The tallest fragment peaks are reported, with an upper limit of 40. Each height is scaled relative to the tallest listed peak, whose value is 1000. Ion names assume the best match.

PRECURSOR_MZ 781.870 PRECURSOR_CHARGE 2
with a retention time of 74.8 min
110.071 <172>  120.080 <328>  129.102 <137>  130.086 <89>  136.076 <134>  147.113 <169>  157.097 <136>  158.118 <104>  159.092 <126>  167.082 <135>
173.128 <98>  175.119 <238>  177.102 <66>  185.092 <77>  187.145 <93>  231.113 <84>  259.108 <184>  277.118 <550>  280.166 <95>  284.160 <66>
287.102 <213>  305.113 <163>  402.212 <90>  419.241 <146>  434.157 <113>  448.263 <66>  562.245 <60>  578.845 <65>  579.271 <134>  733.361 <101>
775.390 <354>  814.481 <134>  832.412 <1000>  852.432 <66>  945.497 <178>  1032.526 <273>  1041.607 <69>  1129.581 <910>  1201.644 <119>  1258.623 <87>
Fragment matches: 175.119 = y1; 419.241 = y3; 579.271 = y4; 775.390 = y6; 832.412 = y7; 945.497 = y8; 1032.526 = y9; 1129.581 = y10; 1258.623 = y11; 305.113 = b2; 434.157 = b3; 402.212 = y3-NH3; 562.245 = y4-NH3; 287.102 = b2-H2O; 277.118 = a2; 157.097 = internal PS-CO; 167.082 = internal PS-H2O; 185.092 = internal PS; 120.080 = immonium F
Peptide: [+42.0106]-DFEPSLGPVC[+57.0215]PFR, almost certain, 99%
Molecular formula: C71H103N17O21S; Theoretical neutral mass: 1561.7235 Da; Share of listed intensity explained: 70%; Bond coverage: 9 of 12; Source protein: Decorin (DCN, P07585); Location: 45-57; Species: Homo sapiens

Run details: The sample comes from Homo sapiens. Sample details: clinical group: histologically normal; time: adult; material: testis; extract: SDS-PAGE gel protein fractionation; method: gel fractionation, LTQ Orbitrap Elite; fraction: 09. Proteolysis: trypsin. The fragments were produced by HCD.